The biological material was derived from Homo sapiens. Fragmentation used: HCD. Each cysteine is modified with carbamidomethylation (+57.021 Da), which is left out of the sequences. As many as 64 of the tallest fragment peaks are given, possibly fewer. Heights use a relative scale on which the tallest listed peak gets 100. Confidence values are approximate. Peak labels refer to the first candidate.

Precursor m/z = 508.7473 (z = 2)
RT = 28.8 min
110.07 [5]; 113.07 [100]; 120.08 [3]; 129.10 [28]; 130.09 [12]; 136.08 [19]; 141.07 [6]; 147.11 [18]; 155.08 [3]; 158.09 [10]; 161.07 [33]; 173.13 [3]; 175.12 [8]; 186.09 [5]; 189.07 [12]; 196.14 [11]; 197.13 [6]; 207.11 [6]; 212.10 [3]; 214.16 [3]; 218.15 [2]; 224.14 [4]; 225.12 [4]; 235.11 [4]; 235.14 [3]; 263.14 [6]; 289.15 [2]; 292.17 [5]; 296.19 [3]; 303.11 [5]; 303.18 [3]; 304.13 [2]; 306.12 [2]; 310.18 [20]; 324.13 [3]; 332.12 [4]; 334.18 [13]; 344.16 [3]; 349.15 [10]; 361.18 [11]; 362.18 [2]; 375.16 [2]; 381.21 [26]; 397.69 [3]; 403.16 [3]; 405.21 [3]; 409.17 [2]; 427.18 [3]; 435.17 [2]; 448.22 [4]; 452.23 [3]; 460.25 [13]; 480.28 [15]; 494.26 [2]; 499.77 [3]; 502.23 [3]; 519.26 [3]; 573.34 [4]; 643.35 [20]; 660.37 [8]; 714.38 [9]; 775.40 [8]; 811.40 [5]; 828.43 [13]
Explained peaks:
m/z 147.11: y1 +K
m/z 310.18: y2 +Y
m/z 381.21: y3 +A
m/z 480.28: y4 +V
m/z 643.35: y5 +Y
m/z 714.38: y6 +A
m/z 828.43: y7 +N
m/z 189.07: b2 +GM
m/z 303.11: b3 +N
m/z 129.10: y1-H2O
m/z 130.09: y1-NH3
m/z 292.17: y2-H2O
m/z 811.40: y7-NH3
m/z 161.07: a2
m/z 334.18: int. AYV
m/z 349.15: int. NAY
m/z 405.21: int. AYVA
m/z 448.22: int. NAYV
m/z 136.08: Imm-Y
Best match: GMNAYVAYK [very high]
Mods: none; Monoisotopic mass: 1015.4797 Da; Error: +0.3 ppm; Matched intensity: 48%; Backbone bonds with an ion: 7 of 8; Taxon: Homo sapiens; Precursor neutral mass: 1015.480 Da; Residues whose order the peaks leave open: G1-M2